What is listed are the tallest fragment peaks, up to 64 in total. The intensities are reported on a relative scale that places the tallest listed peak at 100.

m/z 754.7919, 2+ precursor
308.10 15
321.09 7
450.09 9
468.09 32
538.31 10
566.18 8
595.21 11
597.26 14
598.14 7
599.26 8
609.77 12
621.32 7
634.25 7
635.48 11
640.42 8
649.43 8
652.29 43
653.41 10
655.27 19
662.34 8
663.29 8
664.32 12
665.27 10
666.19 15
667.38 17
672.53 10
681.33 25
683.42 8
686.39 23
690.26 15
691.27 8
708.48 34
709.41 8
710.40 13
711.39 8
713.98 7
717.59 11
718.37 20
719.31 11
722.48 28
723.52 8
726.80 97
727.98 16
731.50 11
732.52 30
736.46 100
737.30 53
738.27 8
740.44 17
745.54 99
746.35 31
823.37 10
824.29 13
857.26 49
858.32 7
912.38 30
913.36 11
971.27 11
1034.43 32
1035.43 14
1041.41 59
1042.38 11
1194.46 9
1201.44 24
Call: IHTGENPYEC(+57.02)C(+57.02)E - 0.99
Mods: carbamidomethylation on C10 and carbamidomethylation on C11
Calculated mass: 1507.5708 Da
Share of listed intensity explained: 34%
Termini: one end was not made by the enzyme
Explained peaks: 308.10 [y2 +C(+57.02)E]; 468.09 [y3 +C(+57.02)]; 597.26 [y4 +E]; 857.26 [y6 +PY]; 971.27 [y7 +N]; 538.31 [b5]; 652.29 [b6 +N]; 912.38 [b8 +PY]; 1041.41 [b9 +E]; 1201.44 [b10 +C(+57.02)]; 450.09 [y3-18]; 634.25 [b6-18]; 745.54 [precursor-18^2]; 653.41 [b6 isotope]; 858.32 [y6 isotope]; 913.36 [b8 isotope]; 1042.38 [b9 isotope]

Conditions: The sample: run type: standard; material: synthetic tryptic peptide pool. For these measurements the instrument was Orbitrap Fusion ETD and fragmentation was done by CID. MS2 resolution: low (0.5 m/z tolerance). Source: synthetic peptides.